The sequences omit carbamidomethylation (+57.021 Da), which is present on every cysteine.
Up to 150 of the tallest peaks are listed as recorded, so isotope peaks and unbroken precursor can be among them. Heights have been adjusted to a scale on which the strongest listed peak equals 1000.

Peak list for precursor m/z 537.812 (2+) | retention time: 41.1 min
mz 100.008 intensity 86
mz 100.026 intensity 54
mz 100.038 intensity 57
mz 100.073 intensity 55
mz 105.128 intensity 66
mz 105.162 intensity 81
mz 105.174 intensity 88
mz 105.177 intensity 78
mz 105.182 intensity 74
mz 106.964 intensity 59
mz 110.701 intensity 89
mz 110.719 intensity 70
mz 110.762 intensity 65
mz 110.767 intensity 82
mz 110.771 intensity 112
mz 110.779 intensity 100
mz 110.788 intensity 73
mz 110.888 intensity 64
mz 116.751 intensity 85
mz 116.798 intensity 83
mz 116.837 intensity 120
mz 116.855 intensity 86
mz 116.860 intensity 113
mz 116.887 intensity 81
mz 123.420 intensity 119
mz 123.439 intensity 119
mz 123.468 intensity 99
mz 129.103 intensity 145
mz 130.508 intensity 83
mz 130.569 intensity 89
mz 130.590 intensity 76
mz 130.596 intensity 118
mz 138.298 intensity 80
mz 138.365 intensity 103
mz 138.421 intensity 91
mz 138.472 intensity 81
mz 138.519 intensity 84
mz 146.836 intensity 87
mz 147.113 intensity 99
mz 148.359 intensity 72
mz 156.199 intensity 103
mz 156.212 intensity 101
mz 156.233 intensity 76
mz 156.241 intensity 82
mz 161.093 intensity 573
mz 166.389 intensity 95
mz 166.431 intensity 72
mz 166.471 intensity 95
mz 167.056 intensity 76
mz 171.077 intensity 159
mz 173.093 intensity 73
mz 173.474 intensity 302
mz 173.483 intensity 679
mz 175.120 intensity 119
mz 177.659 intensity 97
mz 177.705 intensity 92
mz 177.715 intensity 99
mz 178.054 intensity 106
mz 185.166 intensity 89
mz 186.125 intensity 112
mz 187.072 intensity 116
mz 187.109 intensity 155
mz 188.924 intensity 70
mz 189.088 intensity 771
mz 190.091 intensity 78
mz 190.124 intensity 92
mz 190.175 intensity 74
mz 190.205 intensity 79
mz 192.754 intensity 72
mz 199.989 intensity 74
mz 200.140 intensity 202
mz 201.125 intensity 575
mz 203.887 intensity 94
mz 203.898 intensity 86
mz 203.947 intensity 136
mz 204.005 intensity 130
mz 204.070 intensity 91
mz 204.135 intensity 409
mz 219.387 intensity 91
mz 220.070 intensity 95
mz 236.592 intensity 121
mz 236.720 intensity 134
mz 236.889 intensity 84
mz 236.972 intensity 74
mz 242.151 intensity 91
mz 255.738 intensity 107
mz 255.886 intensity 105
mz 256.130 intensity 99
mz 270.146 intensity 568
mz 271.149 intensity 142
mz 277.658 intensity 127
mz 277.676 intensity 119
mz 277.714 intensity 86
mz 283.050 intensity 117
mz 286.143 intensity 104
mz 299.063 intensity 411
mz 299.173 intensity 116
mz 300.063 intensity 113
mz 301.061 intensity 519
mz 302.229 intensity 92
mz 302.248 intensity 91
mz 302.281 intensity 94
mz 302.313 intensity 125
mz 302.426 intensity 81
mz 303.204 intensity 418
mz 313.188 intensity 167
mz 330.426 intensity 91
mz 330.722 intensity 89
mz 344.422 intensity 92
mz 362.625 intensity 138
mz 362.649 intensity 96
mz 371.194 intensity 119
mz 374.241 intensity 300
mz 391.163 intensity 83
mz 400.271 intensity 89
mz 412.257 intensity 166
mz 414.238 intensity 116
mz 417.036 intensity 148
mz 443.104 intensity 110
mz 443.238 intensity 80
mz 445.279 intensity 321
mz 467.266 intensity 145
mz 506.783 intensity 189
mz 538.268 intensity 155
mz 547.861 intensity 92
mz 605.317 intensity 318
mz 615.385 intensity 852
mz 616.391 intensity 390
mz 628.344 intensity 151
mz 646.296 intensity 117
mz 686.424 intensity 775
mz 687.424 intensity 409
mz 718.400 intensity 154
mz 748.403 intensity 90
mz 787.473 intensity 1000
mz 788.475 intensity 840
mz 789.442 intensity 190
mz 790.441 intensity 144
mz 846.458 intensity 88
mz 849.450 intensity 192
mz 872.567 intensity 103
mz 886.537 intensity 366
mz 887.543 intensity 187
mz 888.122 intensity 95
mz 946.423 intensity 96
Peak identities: 147.113 (y1); 204.135 (y2); 303.204 (y3); 374.241 (y4); 445.279 (y5); 615.385 (y7); 686.424 (y8); 787.473 (y9); 886.537 (y10); 189.088 (b2); 129.103 (y1-18); 186.125 (y2-18); 187.109 (y2-17); 171.077 (b2-18); 270.146 (b3-18); 371.194 (b4-18); 161.093 (a2); 242.151 (int. AGL); 299.173 (int. AAVG); 313.188 (int. AGLA); 190.091 (b2 isotope); 271.149 (b3-18 isotope); 616.391 (y7 isotope); 687.424 (y8 isotope); 788.475 (y9 isotope); 887.543 (y10 isotope)
Assignment: TSVTAGLAAVGK
Confidence: very high, 99%
Other contenders: n/a
Chemical formula: C46H83N13O16; Monoisotopic mass: 1073.6081 Da; Explained intensity: 40%; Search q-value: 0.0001; Neutral mass: 1073.609 Da
Likely interfering peptide: ADVALSELEK (2+, m/z 537.79): 187.072 (b2); 286.143 (b3); 605.317 (y5); 718.400 (y6); 789.442 (y7)

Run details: The material is from Nitratidesulfovibrio vulgaris str. Hildenborough. Sample conditions: strain: Hildenborough DSM 644; material: whole cell pellet; treatment: no sulfamethoxazole; dose: 0 µM; medium: hydrogen, acetate, sulfate; time: day 31, late stationary phase; extract: tryptic digest of crude extract. The digest was prepared with trypsin. Mass spectrometer Orbitrap Fusion, fragmentation HCD.